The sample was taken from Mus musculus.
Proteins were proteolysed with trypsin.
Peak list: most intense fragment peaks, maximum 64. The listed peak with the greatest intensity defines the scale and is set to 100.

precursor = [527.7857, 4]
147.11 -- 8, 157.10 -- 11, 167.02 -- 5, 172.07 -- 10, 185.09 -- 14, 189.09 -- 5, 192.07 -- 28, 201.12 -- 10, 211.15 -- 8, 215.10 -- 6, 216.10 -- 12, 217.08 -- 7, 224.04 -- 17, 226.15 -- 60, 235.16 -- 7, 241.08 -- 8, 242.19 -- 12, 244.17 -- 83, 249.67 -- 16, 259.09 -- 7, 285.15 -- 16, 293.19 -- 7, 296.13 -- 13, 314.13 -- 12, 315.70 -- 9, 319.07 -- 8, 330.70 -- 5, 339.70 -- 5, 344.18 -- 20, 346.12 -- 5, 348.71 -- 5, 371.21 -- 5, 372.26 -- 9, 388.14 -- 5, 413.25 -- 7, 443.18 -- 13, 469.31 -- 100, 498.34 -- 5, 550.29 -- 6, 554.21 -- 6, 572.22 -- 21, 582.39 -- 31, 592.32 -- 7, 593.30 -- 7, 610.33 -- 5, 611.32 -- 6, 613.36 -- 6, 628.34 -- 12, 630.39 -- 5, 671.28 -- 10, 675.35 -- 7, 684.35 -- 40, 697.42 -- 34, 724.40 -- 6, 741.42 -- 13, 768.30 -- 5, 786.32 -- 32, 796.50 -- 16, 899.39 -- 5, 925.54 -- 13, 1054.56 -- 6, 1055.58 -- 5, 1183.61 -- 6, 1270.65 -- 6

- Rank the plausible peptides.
  #1 LKNGLSQPSEEEVDIPKPK, near certain, 99%

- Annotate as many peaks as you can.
  y1 (147.11), internal PS-CO (157.10), internal NG (172.07), internal PS (185.09), internal SE-CO (189.09), internal LS (201.12), internal IP (211.15), internal VD (215.10), internal SQ (216.10), internal SE (217.08), y2-H2O (226.15), y4++ (235.16), internal EE-H2O (241.08), b2 (242.19), y2 (244.17), internal EE (259.09), internal NGL (285.15), internal PSE-H2O (296.13), internal PSE (314.13), internal SEE (346.12), b7++ (371.21), y3 (372.26), internal EEE (388.14), b4 (413.25), internal PSEE (443.18), y4 (469.31), internal PSEEE (572.22), y5 (582.39), y10++ (592.32), b6 (613.36), internal PSEEEV (671.28), y12-H2O++ (675.35), y12++ (684.35), y6 (697.42), b7-NH3 (724.40), b7 (741.42), y7 (796.50), y8 (925.54), b10 (1054.56), b11 (1183.61), y11 (1270.65)

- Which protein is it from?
  Nucleolar RNA helicase 2 (Ddx21, Q9JIK5), residues 184 to 202.

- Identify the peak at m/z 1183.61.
  At m/z 1183.61 the ion is b11, which denotes the first 11 residues (LKNGLSQPSEE), charge 1+.

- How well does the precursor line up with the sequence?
  With a calculated m/z of 527.7863, the error comes to -1.1 ppm.